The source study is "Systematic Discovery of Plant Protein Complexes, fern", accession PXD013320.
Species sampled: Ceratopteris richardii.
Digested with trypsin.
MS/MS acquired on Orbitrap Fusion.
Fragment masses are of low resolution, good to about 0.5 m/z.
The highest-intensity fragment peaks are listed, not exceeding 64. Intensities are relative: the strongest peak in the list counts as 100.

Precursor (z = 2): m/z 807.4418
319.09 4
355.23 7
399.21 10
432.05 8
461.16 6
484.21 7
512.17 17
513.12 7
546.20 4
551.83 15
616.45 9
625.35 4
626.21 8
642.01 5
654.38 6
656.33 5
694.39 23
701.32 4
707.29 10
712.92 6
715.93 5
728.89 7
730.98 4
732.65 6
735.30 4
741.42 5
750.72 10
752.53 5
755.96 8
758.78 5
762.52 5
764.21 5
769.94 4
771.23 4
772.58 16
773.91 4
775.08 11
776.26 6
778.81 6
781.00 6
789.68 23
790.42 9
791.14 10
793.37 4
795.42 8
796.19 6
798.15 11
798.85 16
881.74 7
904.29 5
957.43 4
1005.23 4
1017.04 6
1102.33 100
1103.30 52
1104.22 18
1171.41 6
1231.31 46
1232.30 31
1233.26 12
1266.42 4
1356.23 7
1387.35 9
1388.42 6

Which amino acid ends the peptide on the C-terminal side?
K, lysine.

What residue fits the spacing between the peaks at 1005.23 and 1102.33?
Between the peaks lies a gap of 97.10, matching proline (P), for which the residue mass is 97.05.

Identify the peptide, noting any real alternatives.
LIGVEPTESNILSGGK - 99%

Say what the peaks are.
461.16: y5
512.17: b5
513.12: b5 iso1
551.83: y11(2+)
616.45: y12(2+)
694.39: y14(2+)
750.72: y15(2+)
775.08: y8
776.26: y8 iso1
798.15: precursor-H2O(2+)
904.29: y9
1005.23: y10
1102.33: y11
1103.30: y11 iso1
1231.31: y12
1232.30: y12 iso1
1266.42: b12
1387.35: y14
1388.42: y14 iso1

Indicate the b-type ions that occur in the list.
b5 and b12.

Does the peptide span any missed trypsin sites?
Count: 0.

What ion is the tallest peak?
That's y11 at m/z 1102.33, in other words the last 11 residues (PTESNILSGGK), charge 1+.

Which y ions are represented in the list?
y5, y8, y9, y10, y11, y12, y14 and y15.